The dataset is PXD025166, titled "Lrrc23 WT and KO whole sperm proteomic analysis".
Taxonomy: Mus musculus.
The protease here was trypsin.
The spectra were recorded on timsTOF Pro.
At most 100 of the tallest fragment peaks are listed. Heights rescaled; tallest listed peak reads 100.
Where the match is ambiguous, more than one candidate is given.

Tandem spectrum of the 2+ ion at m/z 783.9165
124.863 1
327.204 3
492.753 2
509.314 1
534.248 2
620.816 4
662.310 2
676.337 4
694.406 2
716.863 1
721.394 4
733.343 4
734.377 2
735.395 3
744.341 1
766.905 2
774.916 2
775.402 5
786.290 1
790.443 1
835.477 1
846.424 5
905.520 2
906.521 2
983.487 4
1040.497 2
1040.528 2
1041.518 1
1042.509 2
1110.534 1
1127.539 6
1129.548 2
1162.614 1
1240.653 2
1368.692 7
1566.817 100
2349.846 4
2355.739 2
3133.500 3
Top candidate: VVQLSGHLAQETER [0.99]
Modifications: none
Monoisotopic mass: 1565.8162 Da
Explained intensity: 82%
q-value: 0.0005
From protein: Apolipoprotein A-IV (Apoa4, P06728)
Location: 84-97
Taxon: Mus musculus
Annotation: {"534.248": "y4", "662.310": "y5", "733.343": "y6", "846.424": "y7", "983.487": "y8", "1040.497": "y9", "1127.539": "y10", "620.816": "y11^2", "1368.692": "y12", "734.377": "y13^2", "327.204": "b3", "721.394": "b7", "905.520": "b9", "1162.614": "b11", "1110.534": "y10-17", "676.337": "y12-17^2", "509.314": "b5-18", "774.916": "p-18^2", "775.402": "p-17^2", "1566.817": "p", "906.521": "b9 isotope"}